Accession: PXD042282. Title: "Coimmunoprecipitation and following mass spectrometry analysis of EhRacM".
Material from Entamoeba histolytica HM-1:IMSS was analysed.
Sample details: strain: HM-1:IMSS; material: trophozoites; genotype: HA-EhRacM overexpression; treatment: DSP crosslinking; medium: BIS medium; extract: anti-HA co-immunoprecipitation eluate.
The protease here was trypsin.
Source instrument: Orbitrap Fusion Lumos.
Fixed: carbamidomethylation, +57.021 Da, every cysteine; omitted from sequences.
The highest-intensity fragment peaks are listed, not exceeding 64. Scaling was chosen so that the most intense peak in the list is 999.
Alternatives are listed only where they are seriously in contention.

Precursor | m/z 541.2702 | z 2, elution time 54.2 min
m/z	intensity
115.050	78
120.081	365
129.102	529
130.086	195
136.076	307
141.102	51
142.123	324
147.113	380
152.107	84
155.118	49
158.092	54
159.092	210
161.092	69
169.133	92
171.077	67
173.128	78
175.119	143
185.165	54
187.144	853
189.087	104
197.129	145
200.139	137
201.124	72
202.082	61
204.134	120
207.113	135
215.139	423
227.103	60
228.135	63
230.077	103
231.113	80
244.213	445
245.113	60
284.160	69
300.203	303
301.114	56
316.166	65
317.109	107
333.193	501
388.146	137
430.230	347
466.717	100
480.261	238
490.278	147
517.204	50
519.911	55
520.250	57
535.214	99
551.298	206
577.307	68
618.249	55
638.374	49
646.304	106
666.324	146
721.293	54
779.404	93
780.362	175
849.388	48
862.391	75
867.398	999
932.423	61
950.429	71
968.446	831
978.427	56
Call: ITSNDAFWK
Confidence: confident
Monoisotopic mass: 1080.5240 Da | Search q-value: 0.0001 | Protein match: Uncharacterized protein (EHI_167700, C4M7Z1) | Taxon: Entamoeba histolytica | Residues whose order the peaks leave open: none
Assigned peaks: [(120.081, "immonium F"), (129.102, "y(1)-H2O"), (130.086, "y(1)-NH3"), (147.113, "y(1)"), (159.092, "immonium W"), (161.092, "TS-CO internal"), (171.077, "TS-H2O internal"), (187.144, "a(2)"), (189.087, "TS internal"), (197.129, "b(2)-H2O"), (202.082, "SN internal"), (215.139, "b(2)"), (284.160, "b(3)-H2O"), (301.114, "NDA internal"), (316.166, "y(2)-NH3"), (317.109, "SND internal"), (333.193, "y(2)"), (388.146, "SNDA internal"), (480.261, "y(3)"), (551.298, "y(4)"), (666.324, "y(5)"), (780.362, "y(6)"), (849.388, "y(7)-H2O"), (867.398, "y(7)"), (950.429, "y(8)-H2O"), (968.446, "y(8)")]
Apparently also in the isolation window: GGDEFKVEITDPEGK/3 at m/z 540.93, with b(2) 115.050, y(2) 204.134, b(3) 230.077, y(4) 430.230, y(6) 646.304, b(8) 862.391